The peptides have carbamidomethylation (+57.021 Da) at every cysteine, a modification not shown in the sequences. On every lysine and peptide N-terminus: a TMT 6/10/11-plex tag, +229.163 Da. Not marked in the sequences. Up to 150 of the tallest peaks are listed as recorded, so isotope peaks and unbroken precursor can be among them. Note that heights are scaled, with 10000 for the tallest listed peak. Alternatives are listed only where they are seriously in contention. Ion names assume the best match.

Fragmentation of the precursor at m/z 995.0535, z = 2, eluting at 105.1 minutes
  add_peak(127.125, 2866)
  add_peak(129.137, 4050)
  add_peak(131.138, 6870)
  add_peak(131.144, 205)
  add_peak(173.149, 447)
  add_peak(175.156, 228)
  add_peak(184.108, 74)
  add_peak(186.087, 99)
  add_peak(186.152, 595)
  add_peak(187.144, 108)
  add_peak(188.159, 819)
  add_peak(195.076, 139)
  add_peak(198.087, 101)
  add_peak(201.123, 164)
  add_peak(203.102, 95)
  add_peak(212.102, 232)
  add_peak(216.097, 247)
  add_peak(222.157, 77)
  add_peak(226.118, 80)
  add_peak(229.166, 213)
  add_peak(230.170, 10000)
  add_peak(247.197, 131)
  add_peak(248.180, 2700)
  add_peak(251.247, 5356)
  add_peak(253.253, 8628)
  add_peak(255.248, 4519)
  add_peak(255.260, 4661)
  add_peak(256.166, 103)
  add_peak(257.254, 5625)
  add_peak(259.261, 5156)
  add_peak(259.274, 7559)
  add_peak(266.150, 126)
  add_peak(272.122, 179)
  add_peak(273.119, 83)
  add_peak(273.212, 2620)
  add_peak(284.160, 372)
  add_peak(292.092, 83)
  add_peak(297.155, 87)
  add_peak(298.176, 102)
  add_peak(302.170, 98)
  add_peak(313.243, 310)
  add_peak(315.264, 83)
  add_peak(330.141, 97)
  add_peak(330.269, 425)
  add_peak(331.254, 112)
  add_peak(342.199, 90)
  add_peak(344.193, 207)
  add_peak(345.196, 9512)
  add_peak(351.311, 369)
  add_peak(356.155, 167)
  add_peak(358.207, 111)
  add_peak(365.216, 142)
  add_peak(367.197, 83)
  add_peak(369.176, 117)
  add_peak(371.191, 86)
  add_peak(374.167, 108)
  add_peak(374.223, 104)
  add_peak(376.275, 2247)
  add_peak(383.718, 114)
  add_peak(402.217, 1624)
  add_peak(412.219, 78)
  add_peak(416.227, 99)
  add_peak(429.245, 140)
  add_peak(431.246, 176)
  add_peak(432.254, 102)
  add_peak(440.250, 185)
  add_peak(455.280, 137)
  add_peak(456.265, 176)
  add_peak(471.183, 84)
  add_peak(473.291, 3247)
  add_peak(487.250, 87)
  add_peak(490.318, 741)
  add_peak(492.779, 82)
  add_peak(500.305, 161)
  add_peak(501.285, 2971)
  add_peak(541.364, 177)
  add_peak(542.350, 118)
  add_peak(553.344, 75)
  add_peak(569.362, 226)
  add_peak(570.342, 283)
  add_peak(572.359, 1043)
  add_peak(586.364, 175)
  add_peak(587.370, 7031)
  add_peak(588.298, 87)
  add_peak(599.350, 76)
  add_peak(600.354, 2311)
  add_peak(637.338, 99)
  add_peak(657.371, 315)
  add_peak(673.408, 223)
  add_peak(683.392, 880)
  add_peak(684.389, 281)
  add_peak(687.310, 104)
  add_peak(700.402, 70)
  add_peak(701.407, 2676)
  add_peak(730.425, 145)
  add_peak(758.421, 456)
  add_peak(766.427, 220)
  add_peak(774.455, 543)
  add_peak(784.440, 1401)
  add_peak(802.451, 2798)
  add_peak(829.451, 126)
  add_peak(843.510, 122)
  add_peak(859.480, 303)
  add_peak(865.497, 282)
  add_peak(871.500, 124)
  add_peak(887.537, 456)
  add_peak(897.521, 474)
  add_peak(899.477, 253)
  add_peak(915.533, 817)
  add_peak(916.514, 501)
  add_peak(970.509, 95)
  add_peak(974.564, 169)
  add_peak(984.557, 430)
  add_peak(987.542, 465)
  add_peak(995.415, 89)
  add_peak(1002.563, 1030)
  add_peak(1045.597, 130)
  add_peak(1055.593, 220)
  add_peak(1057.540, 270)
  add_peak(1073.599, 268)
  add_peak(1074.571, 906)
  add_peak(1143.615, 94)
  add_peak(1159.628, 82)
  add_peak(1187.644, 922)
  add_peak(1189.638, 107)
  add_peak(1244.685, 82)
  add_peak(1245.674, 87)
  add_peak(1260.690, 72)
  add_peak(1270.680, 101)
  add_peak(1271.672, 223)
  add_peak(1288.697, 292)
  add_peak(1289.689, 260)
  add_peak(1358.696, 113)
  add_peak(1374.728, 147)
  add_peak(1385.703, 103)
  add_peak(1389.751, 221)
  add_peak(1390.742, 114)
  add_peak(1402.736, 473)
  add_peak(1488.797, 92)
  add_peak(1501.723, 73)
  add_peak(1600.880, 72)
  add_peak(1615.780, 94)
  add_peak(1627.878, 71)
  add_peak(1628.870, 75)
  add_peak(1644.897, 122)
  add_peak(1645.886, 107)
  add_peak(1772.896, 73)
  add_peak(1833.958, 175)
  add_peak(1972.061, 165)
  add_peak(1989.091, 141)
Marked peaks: 127.125 reporter ion, 129.137 reporter ion, 131.138 reporter ion, 131.144 reporter ion, 230.170 cleaved tag, 256.166 int(GVV), 273.119 int(SAN), 284.160 int(VTT-H2O), 302.170 int(VTT), 330.141 int(NTN), 345.196 b1, 374.167 int(SANT), 374.223 a2, 376.275 y1, 402.217 b2, 473.291 a3, 490.318 y2, 501.285 b3, 569.362 y3-H2O, 570.342 y3-NH3, 572.359 a4, 587.370 y3, 600.354 b4, 673.408 a5, 683.392 b5-H2O, 684.389 b5-H2O iso1, 701.407 b5, 774.455 a6, 784.440 b6-H2O, 802.451 b6, 887.537 a7, 897.521 b7-H2O, 899.477 y6-NH3, 915.533 b7, 970.509 y7-NH3, 974.564 a8, 984.557 b8-H2O, 987.542 y7, 1002.563 b8, 1055.593 b9-H2O, 1057.540 y8-NH3, 1073.599 b9, 1074.571 y8, 1187.644 b10, 1260.690 a11, 1270.680 b11-H2O, 1271.672 b11-NH3, 1288.697 b11, 1289.689 b11 iso1, 1385.703 b12-NH3, 1389.751 y11, 1402.736 b12, 1627.878 y14-NH3, 1628.870 y14-NH3 iso1, 1644.897 y14, 1989.091 prec
Peptide matches:
1. N[+0.9840]GVVTTISANTNPNK | very high
Molecular formula: C79[13C]8H147N21[15N]2O29
Explained intensity: 55%
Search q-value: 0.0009
Source protein: Hemicentin (MGAL_10B047027, A0A8B6FU41)
Protein positions: 1382-1396
Taxon: Mytilus galloprovincialis
Neutral mass: 1988.092 Da
Residues the ladder does not order: none

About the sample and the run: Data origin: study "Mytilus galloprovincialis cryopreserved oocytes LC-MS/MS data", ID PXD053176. The analysed material came from Mytilus galloprovincialis. The sample: material: oocytes; multiplexed conditions: seawater control, DMSO 1.5 M, ethylene glycol 1.5 M, each cryoprotectant with flash freezing or monitored slow freezing; fraction: 5. Cleavage enzyme: trypsin. Spectrometer: LTQ Orbitrap Elite.